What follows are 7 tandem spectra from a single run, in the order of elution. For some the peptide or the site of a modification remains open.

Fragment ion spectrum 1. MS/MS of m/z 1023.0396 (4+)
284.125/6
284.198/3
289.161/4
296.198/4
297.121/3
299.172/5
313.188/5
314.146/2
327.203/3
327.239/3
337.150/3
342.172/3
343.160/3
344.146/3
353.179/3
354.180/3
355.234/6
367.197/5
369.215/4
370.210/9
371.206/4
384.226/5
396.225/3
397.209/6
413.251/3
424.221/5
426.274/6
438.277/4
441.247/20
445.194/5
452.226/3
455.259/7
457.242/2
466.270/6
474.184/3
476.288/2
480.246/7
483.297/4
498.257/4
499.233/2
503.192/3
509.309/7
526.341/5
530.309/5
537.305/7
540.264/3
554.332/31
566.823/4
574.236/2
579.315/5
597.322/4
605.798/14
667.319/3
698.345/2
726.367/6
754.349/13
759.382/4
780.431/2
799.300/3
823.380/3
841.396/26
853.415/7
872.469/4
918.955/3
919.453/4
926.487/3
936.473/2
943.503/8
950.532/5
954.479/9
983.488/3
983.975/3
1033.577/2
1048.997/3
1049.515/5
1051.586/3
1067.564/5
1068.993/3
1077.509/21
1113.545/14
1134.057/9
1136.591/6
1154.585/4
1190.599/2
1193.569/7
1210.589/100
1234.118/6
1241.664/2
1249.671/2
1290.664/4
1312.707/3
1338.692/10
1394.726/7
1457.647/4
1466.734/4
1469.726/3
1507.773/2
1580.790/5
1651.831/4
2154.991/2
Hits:
1. AVAQALPEGLTVEDILSLLGMENAANQKPPYVSSQYNR as its M+2 isotope - 99%
Chemical formula: C179H288N48O59S
Calculated mass: 4086.0732 Da
Protein's organism: Felis catus
Peak assignments:
m/z 289.161: y2
m/z 452.226: y3
m/z 667.319: y5
m/z 754.349: y6
m/z 853.415: y7
m/z 1113.545: y9
m/z 1210.589: y10
m/z 605.798: y10 2+
m/z 1338.692: y11
m/z 1466.734: y12
m/z 1580.790: y13
m/z 1651.831: y14
m/z 918.955: y16 2+
m/z 983.488: y17 2+
m/z 1048.997: y18 2+
m/z 1077.509: y19 2+
m/z 1134.057: y20 2+
m/z 1190.599: y21 2+
m/z 1234.118: y22 2+
m/z 1290.664: y23 2+
m/z 370.210: b4
m/z 441.247: b5
m/z 554.332: b6
m/z 780.431: b8
m/z 950.532: b10
m/z 1051.586: b11
m/z 1394.726: b14
m/z 1193.569: y10-NH3
m/z 1068.993: y19-NH3 2+
m/z 353.179: b4-NH3
m/z 424.221: b5-NH3
m/z 537.305: b6-NH3
m/z 1033.577: b11-H2O
m/z 413.251: a5
m/z 284.125: int(PEG)
m/z 284.198: int(LLG)
m/z 299.172: int(VAQ)
m/z 313.188: int(QAL)
m/z 314.146: int(ANQ)
m/z 344.146: int(VED)
m/z 371.206: int(NQK)
m/z 384.226: int(AQAL)
m/z 397.209: int(LPEG)
m/z 445.194: int(TVED)
m/z 498.257: int(PEGLT)
m/z 919.453: y16 2+ 13C

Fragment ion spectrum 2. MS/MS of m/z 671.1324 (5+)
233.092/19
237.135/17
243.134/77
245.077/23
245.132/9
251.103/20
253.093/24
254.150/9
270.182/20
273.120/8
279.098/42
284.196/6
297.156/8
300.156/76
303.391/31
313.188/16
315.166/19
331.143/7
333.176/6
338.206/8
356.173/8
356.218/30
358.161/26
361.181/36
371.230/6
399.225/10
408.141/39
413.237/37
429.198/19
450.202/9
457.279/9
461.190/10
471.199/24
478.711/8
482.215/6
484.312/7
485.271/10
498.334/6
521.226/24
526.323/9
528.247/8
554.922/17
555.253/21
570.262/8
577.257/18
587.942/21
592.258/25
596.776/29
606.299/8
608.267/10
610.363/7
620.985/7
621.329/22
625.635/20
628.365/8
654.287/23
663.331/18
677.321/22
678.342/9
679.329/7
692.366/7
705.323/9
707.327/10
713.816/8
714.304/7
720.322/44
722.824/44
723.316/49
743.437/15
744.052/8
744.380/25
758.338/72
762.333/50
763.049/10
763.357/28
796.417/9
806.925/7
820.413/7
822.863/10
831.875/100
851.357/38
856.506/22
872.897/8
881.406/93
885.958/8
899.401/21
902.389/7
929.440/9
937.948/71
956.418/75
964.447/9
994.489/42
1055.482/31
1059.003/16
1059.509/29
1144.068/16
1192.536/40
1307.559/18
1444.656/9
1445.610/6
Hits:
1. YDELAQMLVGLELLVFAHDHVGHGQSEGER as its M+2 isotope - 99%
Chemical formula: C147H225N41O47S
Calculated mass: 3348.6197 Da
Protein's organism: Felis catus
Peak assignments:
m/z 361.181: y3
m/z 577.257: y5
m/z 705.323: y6
m/z 762.333: y7
m/z 899.401: y8
m/z 450.202: y8 2+
m/z 956.418: y9
m/z 478.711: y9 2+
m/z 1055.482: y10
m/z 528.247: y10 2+
m/z 1192.536: y11
m/z 596.776: y11 2+
m/z 1307.559: y12
m/z 654.287: y12 2+
m/z 1444.656: y13
m/z 722.824: y13 2+
m/z 482.215: y13 3+
m/z 758.338: y14 2+
m/z 831.875: y15 2+
m/z 554.922: y15 3+
m/z 881.406: y16 2+
m/z 587.942: y16 3+
m/z 937.948: y17 2+
m/z 625.635: y17 3+
m/z 994.489: y18 2+
m/z 663.331: y18 3+
m/z 1059.003: y19 2+
m/z 744.052: y20 3+
m/z 1144.068: y21 2+
m/z 763.049: y21 3+
m/z 279.098: b2
m/z 408.141: b3
m/z 521.226: b4
m/z 592.258: b5
m/z 720.322: b6
m/z 851.357: b7
m/z 964.447: b8
m/z 713.816: y13-H2O 2+
m/z 714.304: y13-NH3 2+
m/z 822.863: y15-H2O 2+
m/z 872.897: y16-NH3 2+
m/z 929.440: y17-NH3 2+
m/z 251.103: a2
m/z 237.135: int(HV)
m/z 243.134: int(EL)
m/z 245.077: int(DE)
m/z 245.132: int(ML)
m/z 253.093: int(HD)
m/z 270.182: int(LVG)
m/z 273.120: int(GQS)
m/z 300.156: int(GLE)
m/z 313.188: int(LAQ)
m/z 331.143: int(AQM)
m/z 338.206: int(LEL-H2O)
m/z 356.173: int(FAH)
m/z 356.218: int(LEL)
m/z 358.161: int(DEL)
m/z 399.225: int(VGLE)
m/z 413.237: int(GLEL)
m/z 429.198: int(DELA)
m/z 461.190: int(AHDH)
m/z 471.199: int(FAHD)
m/z 555.253: y15 3+ 13C
m/z 744.380: y20 3+ 13C
m/z 1059.509: y19 2+ 13C

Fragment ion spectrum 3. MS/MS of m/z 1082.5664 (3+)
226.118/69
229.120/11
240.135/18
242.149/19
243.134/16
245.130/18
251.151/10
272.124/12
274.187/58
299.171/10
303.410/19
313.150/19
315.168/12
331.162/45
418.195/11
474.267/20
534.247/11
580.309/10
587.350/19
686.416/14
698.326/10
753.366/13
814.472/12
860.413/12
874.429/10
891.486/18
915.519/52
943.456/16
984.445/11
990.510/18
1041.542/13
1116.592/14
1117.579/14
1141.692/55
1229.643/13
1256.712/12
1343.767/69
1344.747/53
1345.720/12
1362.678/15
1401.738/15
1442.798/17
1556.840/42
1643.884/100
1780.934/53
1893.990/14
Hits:
1. SKDSATAQAWFSAIHSNVSDLLTQVIAEVR as its M+1 isotope - 99%
Chemical formula: C142H226N40O47
Calculated mass: 3243.6524 Da
Protein's organism: Felis catus
Peak assignments:
m/z 274.187: y2
m/z 474.267: y4
m/z 587.350: y5
m/z 686.416: y6
m/z 814.472: y7
m/z 915.519: y8
m/z 1141.692: y10
m/z 1256.712: y11
m/z 1343.767: y12
m/z 1442.798: y13
m/z 1556.840: y14
m/z 1643.884: y15
m/z 1780.934: y16
m/z 331.162: b3
m/z 418.195: b4
m/z 860.413: b9
m/z 229.120: y4-NH3 2+
m/z 313.150: b3-H2O
m/z 251.151: int(IH)

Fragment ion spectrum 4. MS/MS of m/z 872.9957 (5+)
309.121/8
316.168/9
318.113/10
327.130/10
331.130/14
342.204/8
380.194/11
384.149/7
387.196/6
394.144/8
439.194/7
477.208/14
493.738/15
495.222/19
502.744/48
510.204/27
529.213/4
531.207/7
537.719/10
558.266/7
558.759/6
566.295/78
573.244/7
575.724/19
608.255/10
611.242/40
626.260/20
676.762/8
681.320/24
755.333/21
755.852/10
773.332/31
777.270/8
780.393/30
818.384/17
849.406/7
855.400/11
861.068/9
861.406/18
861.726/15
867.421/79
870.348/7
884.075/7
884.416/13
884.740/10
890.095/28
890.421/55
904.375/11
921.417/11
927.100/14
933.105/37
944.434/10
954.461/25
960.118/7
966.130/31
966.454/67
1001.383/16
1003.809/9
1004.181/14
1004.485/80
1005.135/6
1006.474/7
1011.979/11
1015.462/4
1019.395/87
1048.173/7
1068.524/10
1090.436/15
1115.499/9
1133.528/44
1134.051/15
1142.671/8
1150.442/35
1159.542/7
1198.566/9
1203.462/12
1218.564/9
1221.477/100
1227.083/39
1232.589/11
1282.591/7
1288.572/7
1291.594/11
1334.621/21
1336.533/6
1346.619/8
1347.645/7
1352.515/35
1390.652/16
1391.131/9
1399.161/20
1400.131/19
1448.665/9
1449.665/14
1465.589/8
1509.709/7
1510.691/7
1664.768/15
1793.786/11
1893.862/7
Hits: unidentified

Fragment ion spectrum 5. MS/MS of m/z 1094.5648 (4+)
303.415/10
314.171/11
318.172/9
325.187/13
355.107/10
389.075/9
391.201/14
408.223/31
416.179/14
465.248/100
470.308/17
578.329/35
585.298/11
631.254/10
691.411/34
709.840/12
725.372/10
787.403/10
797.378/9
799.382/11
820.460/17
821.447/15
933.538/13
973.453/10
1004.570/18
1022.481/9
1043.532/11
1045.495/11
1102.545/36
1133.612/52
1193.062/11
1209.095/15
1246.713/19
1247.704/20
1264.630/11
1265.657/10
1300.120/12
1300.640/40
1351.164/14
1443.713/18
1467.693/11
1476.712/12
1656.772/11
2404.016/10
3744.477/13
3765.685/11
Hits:
1. KDVLQEMEM(+15.99)LNAFSTTIHVPN(+0.98)IATGEQLLEALELLGNFK as its M+1 isotope - 45%
2. KDVLQEMEM(+15.99)LNAFSTTIHVPNIATGEQLLEALELLGNFK as its M+2 isotope - 30%
3. KDVLQEMEM(+15.99)LNAFSTTIHVPNIATGEQ(+0.98)LLEALELLGNFK as its M+1 isotope - 5%
The extra dalton could be deamidation or an isotope peak.
Protein's organism: Felis catus
Peak assignments for the leading candidate:
m/z 408.223: y3
m/z 465.248: y4
m/z 578.329: y5
m/z 691.411: y6
m/z 820.460: y7
m/z 933.538: y8
m/z 1004.570: y9
m/z 1133.612: y10
m/z 1246.713: y11
m/z 973.453: b8
m/z 709.840: b12 2+
m/z 1102.545: b19 2+
m/z 1300.640: b23 2+
m/z 1351.164: b24 2+
m/z 1043.532: b28 3+
m/z 391.201: y3-NH3
m/z 325.187: b3-H2O
m/z 314.171: int(LEA)
m/z 416.179: int(TGEQ)

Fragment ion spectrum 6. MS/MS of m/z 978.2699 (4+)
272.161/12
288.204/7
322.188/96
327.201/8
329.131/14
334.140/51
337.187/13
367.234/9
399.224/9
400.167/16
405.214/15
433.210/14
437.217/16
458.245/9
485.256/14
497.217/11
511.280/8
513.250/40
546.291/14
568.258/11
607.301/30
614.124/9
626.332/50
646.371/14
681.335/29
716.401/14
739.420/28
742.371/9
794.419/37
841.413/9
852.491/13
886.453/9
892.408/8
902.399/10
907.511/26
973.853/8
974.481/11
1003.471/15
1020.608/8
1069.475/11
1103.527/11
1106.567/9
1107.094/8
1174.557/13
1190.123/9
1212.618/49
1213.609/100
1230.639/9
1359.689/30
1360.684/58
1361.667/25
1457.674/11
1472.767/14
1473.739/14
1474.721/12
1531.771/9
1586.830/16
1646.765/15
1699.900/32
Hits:
1. FADVLGLEEEALGSVPAPAC(+57.02)ALLLLFPLTAQHEN(+0.98)FR - 90%
Chemical formula: C179H277N43O53S
Calculated mass: 3909.0023 Da
Protein's organism: Felis catus
Peak assignments:
m/z 322.188: y2
m/z 437.217: y3
m/z 902.399: y7
m/z 1003.471: y8
m/z 1213.609: y10
m/z 607.301: y10 2+
m/z 1360.684: y11
m/z 1473.739: y12
m/z 1586.830: y13
m/z 1699.900: y14
m/z 1106.567: y19 2+
m/z 334.140: b3
m/z 433.210: b4
m/z 546.291: b5
m/z 716.401: b7
m/z 974.481: b9
m/z 1103.527: b10
m/z 1174.557: b11
m/z 405.214: a4
m/z 329.131: int(PAC(+57.02))
m/z 337.187: int(PAPA)
m/z 399.224: int(ADVL)
m/z 400.167: int(APAC(+57.02))
m/z 458.245: int(C(+57.02)ALL)
m/z 497.217: int(PAPAC(+57.02))
m/z 513.250: int(PAC(+57.02)AL)
m/z 568.258: int(PAPAC(+57.02)A)
m/z 626.332: int(PAC(+57.02)ALL)

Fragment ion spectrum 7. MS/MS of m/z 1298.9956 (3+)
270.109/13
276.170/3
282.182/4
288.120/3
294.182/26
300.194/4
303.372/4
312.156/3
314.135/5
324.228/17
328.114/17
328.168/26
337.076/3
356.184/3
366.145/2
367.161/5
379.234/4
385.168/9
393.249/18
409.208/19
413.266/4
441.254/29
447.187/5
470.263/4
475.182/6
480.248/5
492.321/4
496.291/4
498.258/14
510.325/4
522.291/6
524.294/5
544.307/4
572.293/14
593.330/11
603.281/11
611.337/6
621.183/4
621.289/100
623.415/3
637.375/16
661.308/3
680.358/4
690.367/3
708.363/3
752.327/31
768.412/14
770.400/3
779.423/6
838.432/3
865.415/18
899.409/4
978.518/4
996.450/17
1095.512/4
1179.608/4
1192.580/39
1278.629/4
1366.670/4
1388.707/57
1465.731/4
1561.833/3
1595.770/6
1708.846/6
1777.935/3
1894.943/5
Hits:
1. ASEPILSVLMWGVNHTINELSNVPVPVMLMPDDFK as its M+2 isotope - 35%
2. ASEPILSVLMWGVNHTIN(+0.98)ELSNVPVPVMLMPDDFK as its M+1 isotope - 20%
3. ASEPILSVLMWGVN(+0.98)HTINELSNVPVPVMLMPDDFK as its M+1 isotope - 20%
4. ASEPILSVLMWGVNHTINELSN(+0.98)VPVPVMLMPDDFK as its M+1 isotope - 15%
The extra dalton could be deamidation or an isotope peak.
Protein's organism: Felis catus
Peak assignments for the leading candidate:
m/z 294.182: y2
m/z 409.208: y3
m/z 621.289: y5
m/z 752.327: y6
m/z 865.415: y7
m/z 996.450: y8
m/z 1095.512: y9
m/z 1192.580: y10
m/z 1388.707: y12
m/z 288.120: b3
m/z 385.168: b4
m/z 498.258: b5
m/z 611.337: b6
m/z 276.170: y2-H2O
m/z 603.281: y5-H2O
m/z 270.109: b3-H2O
m/z 367.161: b4-H2O
m/z 480.248: b5-H2O
m/z 593.330: b6-H2O
m/z 680.358: b7-H2O
m/z 779.423: b8-H2O
m/z 470.263: a5
m/z 282.182: int(LSV-H2O)
m/z 300.194: int(LSV)
m/z 314.135: int(SEP)
m/z 324.228: int(PIL)
m/z 328.114: int(PDD)
m/z 328.168: int(PVM)
m/z 393.249: int(VPVP)
m/z 441.254: int(PVML)
m/z 475.182: int(PDDF)
m/z 524.294: int(PVPVM)
m/z 572.293: int(PVMLM)
m/z 623.415: int(PILSVL)
m/z 637.375: int(PVPVML)

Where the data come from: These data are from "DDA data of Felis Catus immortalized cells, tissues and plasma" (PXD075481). In terms of species, the sample is from Felis catus. Tissue homogenized in 8 M urea, reduced (TCEP), alkylated (iodoacetamide), trypsin digested, C18 cleaned; nanoLC DDA on Q Exactive HF, mostly 4 h gradients, three replicate runs per tissue. Conditions of this sample: material: brain tissue; health: healthy. Digestion protease: trypsin. Spectra were recorded on Q Exactive HF using HCD fragmentation.